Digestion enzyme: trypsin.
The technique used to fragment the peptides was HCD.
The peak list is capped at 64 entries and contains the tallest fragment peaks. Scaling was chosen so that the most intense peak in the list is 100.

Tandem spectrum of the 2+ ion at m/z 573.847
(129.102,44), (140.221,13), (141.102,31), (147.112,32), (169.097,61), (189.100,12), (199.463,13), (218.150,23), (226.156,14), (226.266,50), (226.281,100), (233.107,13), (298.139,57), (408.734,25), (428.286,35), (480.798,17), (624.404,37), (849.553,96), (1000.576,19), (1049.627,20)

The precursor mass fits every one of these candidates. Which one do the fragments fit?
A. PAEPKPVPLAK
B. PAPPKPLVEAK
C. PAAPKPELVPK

Selected: A, PAEPKPVPLAK.

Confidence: very strong, 99%
Annotation:
| m/z | ion |
|---|---|
| 147.11 | y1 |
| 218.15 | y2 |
| 428.29 | y4 |
| 624.40 | y6 |
| 849.55 | y8 |
| 1049.63 | y10 |
| 169.10 | b2 |
| 298.14 | b3 |
| 408.73 | b8^2 |
| 1000.58 | b10 |
| 129.10 | y1-H2O |
| 480.80 | y9-H2O^2 |
| 141.10 | a2 |
| 226.16 | int(PK) |